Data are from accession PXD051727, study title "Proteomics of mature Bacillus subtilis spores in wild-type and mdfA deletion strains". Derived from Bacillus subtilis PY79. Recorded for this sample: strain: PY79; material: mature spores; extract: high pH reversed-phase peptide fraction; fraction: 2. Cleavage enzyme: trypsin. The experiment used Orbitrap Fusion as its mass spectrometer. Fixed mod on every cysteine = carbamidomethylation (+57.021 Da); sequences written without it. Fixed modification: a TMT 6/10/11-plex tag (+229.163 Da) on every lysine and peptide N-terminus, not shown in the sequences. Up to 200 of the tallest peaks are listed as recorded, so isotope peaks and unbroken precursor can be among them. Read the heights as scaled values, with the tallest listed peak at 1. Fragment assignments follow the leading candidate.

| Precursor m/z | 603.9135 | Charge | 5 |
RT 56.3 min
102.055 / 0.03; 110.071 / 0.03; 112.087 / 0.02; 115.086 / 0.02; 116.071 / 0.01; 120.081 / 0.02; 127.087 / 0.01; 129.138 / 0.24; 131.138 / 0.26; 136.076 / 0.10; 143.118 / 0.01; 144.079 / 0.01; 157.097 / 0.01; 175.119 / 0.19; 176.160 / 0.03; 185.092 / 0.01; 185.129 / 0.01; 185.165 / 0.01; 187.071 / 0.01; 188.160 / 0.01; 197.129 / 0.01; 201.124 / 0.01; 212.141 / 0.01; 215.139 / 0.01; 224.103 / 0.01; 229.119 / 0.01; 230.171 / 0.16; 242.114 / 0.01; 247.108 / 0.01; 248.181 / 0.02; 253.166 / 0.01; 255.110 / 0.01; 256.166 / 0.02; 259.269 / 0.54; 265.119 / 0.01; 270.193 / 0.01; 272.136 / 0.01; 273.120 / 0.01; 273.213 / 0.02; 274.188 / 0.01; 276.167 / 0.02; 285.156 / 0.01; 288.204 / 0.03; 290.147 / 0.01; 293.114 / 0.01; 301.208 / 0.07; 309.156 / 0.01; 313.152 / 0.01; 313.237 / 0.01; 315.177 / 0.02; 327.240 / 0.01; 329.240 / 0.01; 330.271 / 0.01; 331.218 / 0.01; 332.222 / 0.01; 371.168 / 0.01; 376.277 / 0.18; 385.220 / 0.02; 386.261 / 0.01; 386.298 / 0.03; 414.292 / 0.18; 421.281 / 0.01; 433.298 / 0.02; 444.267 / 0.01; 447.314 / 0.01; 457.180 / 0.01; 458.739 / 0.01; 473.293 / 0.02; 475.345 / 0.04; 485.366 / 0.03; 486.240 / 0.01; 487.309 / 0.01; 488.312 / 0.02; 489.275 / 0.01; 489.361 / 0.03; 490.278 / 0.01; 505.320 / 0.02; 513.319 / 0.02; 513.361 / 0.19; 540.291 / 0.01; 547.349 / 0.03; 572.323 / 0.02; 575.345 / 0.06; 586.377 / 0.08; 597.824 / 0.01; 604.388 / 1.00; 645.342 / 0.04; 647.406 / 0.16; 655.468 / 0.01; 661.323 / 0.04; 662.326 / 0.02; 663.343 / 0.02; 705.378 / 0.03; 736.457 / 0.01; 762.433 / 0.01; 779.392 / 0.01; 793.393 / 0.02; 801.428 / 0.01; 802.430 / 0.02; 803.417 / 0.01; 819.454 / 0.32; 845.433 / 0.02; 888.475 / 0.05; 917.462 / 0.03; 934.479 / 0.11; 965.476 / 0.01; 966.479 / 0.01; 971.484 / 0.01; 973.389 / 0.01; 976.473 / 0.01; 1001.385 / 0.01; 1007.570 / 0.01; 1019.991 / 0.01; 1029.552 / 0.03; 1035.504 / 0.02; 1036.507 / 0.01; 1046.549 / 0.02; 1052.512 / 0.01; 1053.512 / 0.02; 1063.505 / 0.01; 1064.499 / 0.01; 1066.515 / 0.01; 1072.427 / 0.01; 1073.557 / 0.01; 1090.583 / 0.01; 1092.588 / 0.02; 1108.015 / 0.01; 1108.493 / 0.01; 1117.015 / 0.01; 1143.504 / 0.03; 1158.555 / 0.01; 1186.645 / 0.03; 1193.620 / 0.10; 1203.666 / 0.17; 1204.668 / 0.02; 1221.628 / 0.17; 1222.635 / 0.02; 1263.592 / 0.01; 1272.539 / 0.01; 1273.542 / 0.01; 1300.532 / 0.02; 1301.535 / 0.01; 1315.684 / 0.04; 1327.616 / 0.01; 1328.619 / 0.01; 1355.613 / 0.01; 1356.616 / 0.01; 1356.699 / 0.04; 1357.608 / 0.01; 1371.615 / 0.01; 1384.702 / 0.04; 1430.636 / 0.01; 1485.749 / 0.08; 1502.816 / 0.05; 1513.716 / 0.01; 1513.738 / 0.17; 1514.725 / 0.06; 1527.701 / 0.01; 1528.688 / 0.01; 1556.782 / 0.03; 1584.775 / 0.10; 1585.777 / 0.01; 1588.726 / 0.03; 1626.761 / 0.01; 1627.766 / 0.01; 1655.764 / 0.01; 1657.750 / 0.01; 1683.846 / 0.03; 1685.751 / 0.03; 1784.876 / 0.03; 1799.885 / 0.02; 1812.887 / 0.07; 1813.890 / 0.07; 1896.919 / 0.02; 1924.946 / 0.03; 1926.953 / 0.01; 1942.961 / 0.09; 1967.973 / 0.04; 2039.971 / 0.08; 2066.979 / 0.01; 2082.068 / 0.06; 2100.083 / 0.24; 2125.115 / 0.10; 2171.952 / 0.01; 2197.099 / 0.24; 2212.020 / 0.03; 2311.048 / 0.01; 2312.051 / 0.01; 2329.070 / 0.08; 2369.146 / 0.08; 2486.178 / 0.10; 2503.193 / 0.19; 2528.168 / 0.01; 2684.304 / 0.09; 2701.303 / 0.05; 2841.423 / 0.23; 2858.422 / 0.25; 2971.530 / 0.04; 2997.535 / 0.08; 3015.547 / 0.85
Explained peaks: y1 = 175.119; y2 = 290.147; y3 = 647.406; y4 = 762.433; y5 = 819.454; y6 = 934.479; y7 = 1090.583; y8 = 1203.666; y11 = 1502.816; y16^2 = 1052.512; y21 = 2503.193; b1 = 301.208; b2 = 414.292; b3 = 513.361; b11 = 1221.628; b12 = 1384.702; b13 = 1513.738; b14 = 1584.775; b15 = 1683.846; b16 = 1812.887; b18 = 2082.068; b19 = 2197.099; b21 = 2369.146; b23 = 2841.423; y2-H2O = 272.136; y2-NH3 = 273.120; y5-NH3 = 802.430; y6-NH3 = 917.462; y6-H2O^2 = 458.739; y7-NH3 = 1073.557; y8-NH3 = 1186.645; y9-NH3 = 1315.684; y21-NH3 = 2486.178; b6-H2O = 736.457; a1 = 273.213; a2 = 386.298; a3 = 485.366; a12 = 1356.699; a13 = 1485.749; a14 = 1556.782; prec = 3015.547; int(PS-CO) = 157.097; int(PS) = 185.092; int(VP) = 197.129; int(VE-CO) = 201.124; int(PSG-H2O) = 224.103; int(VE) = 229.119; int(PSG) = 242.114; int(YE-CO) = 265.119; int(LR) = 270.193; int(YE) = 293.114; int(PSGA) = 313.152; int(LRD) = 385.220; int(DK) = 473.293; int(DGDK) = 645.342; immonium E = 102.055; immonium R-NH3 = 112.087; immonium Y = 136.076; tag ion = 230.171; reporter ion = 129.138; reporter ion = 131.138; y8 isotope = 1204.668; b11 isotope = 1222.635; b14 isotope = 1585.777; b16 isotope = 1813.890
Matches:
1) ALVPSGASTGEYEAVELRDGDKDR with a sodium ion in place of a proton (+21.982 Da); the site is not settled 0.90
Protein match: Enolase (eno, P37869) | Position in protein: 35-58 | Species: Bacillus subtilis | Precursor neutral mass: 3014.531 Da